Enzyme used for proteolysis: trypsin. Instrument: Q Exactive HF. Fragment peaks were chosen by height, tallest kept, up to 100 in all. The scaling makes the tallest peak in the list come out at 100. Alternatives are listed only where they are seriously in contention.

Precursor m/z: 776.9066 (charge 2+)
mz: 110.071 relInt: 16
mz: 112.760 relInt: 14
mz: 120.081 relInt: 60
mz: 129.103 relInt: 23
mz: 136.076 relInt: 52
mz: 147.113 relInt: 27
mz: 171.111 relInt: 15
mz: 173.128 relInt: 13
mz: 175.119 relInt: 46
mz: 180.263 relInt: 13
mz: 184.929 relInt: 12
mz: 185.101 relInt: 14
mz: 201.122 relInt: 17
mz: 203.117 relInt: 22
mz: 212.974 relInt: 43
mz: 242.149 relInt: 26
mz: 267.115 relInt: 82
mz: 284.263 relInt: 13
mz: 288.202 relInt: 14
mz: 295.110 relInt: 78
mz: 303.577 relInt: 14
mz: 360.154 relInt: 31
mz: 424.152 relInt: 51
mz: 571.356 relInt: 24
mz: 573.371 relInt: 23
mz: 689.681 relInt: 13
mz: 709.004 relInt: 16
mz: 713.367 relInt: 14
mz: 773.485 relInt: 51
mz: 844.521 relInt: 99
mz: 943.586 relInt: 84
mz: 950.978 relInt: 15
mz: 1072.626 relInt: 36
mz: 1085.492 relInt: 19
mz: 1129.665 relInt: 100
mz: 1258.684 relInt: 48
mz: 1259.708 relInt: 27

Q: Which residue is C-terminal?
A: It is arginine (R).

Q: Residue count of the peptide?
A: Peptide length = 14 residues.

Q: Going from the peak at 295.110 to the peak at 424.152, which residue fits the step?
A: Here the gap is 129.042, a match for glutamate (E) with its residue mass of 129.043.

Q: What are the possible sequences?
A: M[+15.9949]FEGEVASLTAILR 99%

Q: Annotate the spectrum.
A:
175.119 → y1
288.202 → y2
573.371 → y5
773.485 → y7
844.521 → y8
943.586 → y9
1072.626 → y10
1129.665 → y11
1258.684 → y12
295.110 → b2
424.152 → b3
360.154 → b3-CH4SO
267.115 → a2
171.111 → int(VA)
173.128 → int(SL-CO)
201.122 → int(SL)
120.081 → F immonium